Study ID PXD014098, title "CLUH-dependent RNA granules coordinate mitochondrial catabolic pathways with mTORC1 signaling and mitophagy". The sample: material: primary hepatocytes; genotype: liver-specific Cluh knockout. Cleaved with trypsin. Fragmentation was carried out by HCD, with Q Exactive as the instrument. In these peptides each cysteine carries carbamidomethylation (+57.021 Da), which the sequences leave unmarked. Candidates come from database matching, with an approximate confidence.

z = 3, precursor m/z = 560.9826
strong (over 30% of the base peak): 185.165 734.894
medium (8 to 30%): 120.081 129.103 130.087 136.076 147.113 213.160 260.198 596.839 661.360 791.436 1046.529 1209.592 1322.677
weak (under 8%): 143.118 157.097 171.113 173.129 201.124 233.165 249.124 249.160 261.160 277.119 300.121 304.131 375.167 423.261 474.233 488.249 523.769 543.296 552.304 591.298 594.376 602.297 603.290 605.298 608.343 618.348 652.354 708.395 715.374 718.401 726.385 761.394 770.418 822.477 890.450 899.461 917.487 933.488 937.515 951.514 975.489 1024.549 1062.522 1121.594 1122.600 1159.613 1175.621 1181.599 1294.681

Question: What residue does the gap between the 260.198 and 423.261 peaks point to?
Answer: The gap is 163.063, which matches tyrosine (Y), residue mass 163.063.

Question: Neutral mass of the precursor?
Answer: By the relation M = (m/z − 1.00728) × 3, M is 1679.926 Da.

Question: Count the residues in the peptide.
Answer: The peptide is 15 residues long.

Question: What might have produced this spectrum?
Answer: {"VLFEGTRAVGVEYIK": 0.99}

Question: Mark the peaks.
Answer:
m/z 120.081: immonium F
m/z 129.103: y1-18
m/z 130.087: y1-17
m/z 136.076: immonium Y
m/z 143.118: internal-AV-28
m/z 147.113: y1
m/z 157.097: internal-VG
m/z 171.113: internal-AV
m/z 185.165: a2
m/z 213.160: b2
m/z 233.165: internal-LF-28
m/z 249.124: internal-FE-28
m/z 260.198: y2
m/z 261.160: internal-LF
m/z 277.119: internal-FE
m/z 423.261: y3
m/z 552.304: y4
m/z 596.839: y11^2
m/z 652.354: y12-18^2
m/z 661.360: y12^2
m/z 708.395: y6
m/z 726.385: y13-17^2
m/z 734.894: y13^2
m/z 791.436: y14^2

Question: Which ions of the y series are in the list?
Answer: y1, y2, y3, y4, y6, y11, y12, y13 and y14.

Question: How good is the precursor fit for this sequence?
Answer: Error +0.8 ppm vs. calculated m/z 560.9822.

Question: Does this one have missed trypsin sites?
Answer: The missed-cleavage count is 1, with no cut after R7.

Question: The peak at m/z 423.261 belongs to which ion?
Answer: The peak at m/z 423.261 comes from y3, that is, the last 3 residues (YIK), charge 1+.